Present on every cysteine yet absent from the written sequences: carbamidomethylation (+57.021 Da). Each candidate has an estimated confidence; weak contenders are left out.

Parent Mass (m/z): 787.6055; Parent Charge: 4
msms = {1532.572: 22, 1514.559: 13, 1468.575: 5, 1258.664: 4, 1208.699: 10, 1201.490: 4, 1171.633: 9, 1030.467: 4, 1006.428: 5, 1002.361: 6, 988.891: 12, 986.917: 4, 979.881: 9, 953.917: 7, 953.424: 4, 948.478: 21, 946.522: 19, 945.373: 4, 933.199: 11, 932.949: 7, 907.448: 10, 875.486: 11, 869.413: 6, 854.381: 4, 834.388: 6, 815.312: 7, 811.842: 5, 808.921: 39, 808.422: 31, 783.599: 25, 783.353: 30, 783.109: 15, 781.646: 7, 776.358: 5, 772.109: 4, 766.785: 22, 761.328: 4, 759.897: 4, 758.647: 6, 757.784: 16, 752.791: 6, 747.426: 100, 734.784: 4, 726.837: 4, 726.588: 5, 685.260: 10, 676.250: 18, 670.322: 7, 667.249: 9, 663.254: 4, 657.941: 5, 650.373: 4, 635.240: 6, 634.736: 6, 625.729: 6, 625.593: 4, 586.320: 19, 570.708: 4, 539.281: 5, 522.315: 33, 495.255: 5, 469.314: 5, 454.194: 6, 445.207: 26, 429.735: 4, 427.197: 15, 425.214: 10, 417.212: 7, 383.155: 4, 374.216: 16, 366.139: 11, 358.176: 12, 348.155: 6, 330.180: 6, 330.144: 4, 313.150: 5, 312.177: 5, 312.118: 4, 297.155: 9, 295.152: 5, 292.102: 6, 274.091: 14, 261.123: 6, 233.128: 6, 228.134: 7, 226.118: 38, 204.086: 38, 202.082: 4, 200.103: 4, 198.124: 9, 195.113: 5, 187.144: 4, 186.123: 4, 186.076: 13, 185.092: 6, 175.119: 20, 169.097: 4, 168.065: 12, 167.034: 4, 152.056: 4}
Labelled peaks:
y1	175.119
y2	312.177
y4	522.315
y5	650.373
y6	747.426
y6^2	374.216
y7	875.486
y8	946.522
y10	1171.633
y10^2	586.320
y11	1258.664
y13^2	759.897
y14^2	808.422
y14^3	539.281
y25^4	726.588
b10^2	570.708
b11^2	634.736
b12^2	685.260
b13	1532.572
b13^2	766.785
b14^2	815.312
b16^2	945.373
b17^2	988.891
y2-NH3	295.152
y7-NH3^2	429.735
b11-H2O^2	625.729
b12-H2O^2	676.250
b13-CH4SO	1468.575
b13-H2O	1514.559
b13-H2O^2	757.784
b17-H2O^2	979.881
prec-H2O^4	783.109
prec-NH3^4	783.353
int SP	185.092
int PP	195.113
int PQ-CO	198.124
int QA	200.103
int PQ	226.118
int YP-CO	233.128
int YP	261.123
int PQA	297.155
int SPQ	313.150
int PYS-H2O	330.144
int PYS	348.155
int YPP	358.176
int PQAQ	425.214
int PPYS	445.207
int PPYSPQ	670.322
b11^2 iso1	635.240
y25^4 iso1	726.837
prec-NH3^4 iso1	783.599
y14^2 iso1	808.921
Likeliest peptide: EDSSGM[+15.9949]HHENQTYPPYSPQAQPQPIHR
P(correct): 99%
Mods: oxidation on M6
Chemical formula: C134H195N41O46S
Error: +0.9 ppm
Explained intensity: 67%
Backbone bonds with an ion: 15 of 26
Neutral mass: 3146.393 Da

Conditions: Proteolytic enzyme: trypsin. Fragment ions were generated by HCD.